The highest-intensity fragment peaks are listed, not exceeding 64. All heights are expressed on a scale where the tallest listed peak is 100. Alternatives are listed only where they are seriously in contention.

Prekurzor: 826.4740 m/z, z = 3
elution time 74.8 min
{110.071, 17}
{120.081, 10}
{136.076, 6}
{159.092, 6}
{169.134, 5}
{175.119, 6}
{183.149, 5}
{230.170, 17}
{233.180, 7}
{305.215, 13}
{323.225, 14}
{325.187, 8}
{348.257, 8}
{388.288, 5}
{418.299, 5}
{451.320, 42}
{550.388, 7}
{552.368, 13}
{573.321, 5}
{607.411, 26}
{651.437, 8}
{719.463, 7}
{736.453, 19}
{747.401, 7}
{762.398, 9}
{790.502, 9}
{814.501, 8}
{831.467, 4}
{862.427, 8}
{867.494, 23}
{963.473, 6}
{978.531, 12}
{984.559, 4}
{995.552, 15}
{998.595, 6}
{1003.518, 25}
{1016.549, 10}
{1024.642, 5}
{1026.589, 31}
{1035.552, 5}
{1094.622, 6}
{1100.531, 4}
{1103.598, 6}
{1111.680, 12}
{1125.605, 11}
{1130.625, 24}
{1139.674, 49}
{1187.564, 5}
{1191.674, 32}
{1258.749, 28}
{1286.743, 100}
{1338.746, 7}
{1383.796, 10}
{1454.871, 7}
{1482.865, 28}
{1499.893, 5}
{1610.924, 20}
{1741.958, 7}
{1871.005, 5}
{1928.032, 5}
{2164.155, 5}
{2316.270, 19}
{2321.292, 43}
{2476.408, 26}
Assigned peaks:
451.320 y1+ +K(tmtpro)
550.388 y2+ +V
607.411 y3+ +G
736.453 y4+ +E
867.494 y5+ +M
995.552 y6+ +Q
1094.622 y7+ +V
1191.674 y8+ +P
1338.746 y9+ +F
1026.589 b3+ +(tmtpro)-C(cam)K(tmtpro)E
1139.674 b4+ +L
1286.743 b5+ +F
1383.796 b6+ +P
1482.865 b7+ +V
1610.924 b8+ +Q
1741.958 b9+ +M
1871.005 b10+ +E
1928.032 b11+ +G
978.531 y6-NH3+
998.595 a3+
1111.680 a4+
1258.749 a5+
1454.871 a7+
325.187 internal PVQ
120.081 imm(F)
305.215 intact tag
Suggested sequence: (tmtpro)-C(cam)K(tmtpro)ELFPVQMEGVK(tmtpro) (99%)
Mods: a TMTpro tag on the N-terminus, carbamidomethylation on C1, a TMTpro tag on K2 and a TMTpro tag on K13
Formula: C93[13C]21H188N20[15N]6O29S2
Monoisotopic mass: 2476.4004 Da
Mass error: -0.1 ppm
Explained intensity: 58%
Bonds covered: 10 of 12
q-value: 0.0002
From protein: Mitochondrial import receptor subunit TOM40 homolog (Tomm40, Q75Q40)
Residues: 90-102
Organism: Rattus norvegicus
Neutral mass: 2476.400 Da

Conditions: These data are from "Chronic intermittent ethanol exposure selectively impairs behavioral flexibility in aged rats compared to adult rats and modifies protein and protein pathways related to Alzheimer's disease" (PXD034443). The biological material was derived from Rattus norvegicus. Experimental condition: material: hippocampus; time: young adult (8 weeks old at start); tmt mix: ethanol gavage and water gavage rats; fraction: 12. The peptides result from digestion with trypsin. Spectra were acquired on Q Exactive HF.